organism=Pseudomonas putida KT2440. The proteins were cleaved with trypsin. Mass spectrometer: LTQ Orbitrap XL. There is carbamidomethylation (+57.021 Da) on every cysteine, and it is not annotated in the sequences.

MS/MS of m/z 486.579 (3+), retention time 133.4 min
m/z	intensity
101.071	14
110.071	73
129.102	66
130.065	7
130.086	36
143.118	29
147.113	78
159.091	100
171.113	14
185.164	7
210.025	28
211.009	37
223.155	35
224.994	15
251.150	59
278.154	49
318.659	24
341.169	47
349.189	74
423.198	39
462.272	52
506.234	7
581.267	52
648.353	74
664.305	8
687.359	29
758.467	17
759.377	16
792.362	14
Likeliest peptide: HLGDTGTQWLAMK - 99%
Modifications: none
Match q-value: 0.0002
Organism: Pseudomonas putida
Order not shown by the fragments: H1-L2, G3-D4, T5-G6, T7-Q8
What each peak is: Imm-Q at 101.071 | Imm-H at 110.071 | y1-H2O+ at 129.102 | y1-NH3+ at 130.086 | internal LG-CO at 143.118 | y1+ at 147.113 | Imm-W at 159.091 | internal LG at 171.113 | a2+ at 223.155 | b2+ at 251.150 | y2+ at 278.154 | y3+ at 349.189 | b4+ at 423.198 | y4+ at 462.272 | b5-H2O+ at 506.234 | b6+ at 581.267 | y5+ at 648.353 | b7-H2O+ at 664.305 | y6-NH3+ at 759.377 | b8-H2O+ at 792.362